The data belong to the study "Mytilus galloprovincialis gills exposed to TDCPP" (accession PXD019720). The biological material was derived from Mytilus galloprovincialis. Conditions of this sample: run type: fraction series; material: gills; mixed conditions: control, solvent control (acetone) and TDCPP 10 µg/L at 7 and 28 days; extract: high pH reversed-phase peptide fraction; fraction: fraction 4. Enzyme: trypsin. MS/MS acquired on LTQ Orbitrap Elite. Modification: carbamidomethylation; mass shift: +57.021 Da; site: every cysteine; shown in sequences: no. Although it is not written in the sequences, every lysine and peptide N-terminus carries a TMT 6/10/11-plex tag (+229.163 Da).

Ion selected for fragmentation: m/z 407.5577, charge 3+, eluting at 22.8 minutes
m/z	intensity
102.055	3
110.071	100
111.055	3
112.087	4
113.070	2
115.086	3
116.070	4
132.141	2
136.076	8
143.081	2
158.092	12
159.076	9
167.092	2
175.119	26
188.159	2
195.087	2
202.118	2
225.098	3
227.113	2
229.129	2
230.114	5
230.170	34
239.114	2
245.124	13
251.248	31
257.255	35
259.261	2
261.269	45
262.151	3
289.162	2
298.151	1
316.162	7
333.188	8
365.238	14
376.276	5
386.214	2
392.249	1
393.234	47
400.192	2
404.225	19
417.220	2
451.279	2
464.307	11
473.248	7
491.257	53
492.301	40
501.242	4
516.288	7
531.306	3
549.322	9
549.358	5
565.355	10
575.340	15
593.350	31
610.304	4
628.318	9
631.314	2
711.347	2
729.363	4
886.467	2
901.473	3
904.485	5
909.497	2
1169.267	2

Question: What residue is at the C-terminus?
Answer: R (arginine).

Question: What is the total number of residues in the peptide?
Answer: 9 residues.

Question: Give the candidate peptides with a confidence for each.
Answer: {"YVTHSAASR": 0.99}

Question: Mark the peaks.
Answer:
175.119  y1
262.151  y2
333.188  y3
404.225  y4
491.257  y5
628.318  y6
729.363  y7
393.234  b1
492.301  b2
593.350  b3
158.092  y1-NH3
245.124  y2-NH3
316.162  y3-NH3
386.214  y4-H2O
473.248  y5-H2O
610.304  y6-H2O
711.347  y7-H2O
575.340  b3-H2O
365.238  a1
464.307  a2
565.355  a3
115.086  AA-CO internal
143.081  AA internal
159.076  SA internal
225.098  HS internal
230.114  SAA internal
239.114  TH internal
110.071  imm. H
112.087  imm. R-NH3
136.076  imm. Y
230.170  cleaved tag

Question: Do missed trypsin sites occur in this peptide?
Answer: It has none.

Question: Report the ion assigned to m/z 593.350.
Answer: m/z 593.350 is due to b3, that is, the first 3 residues (YVT), charge 1+.

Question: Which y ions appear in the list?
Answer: y1, y2, y3, y4, y5, y6 and y7.

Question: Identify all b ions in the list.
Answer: b1, b2 and b3.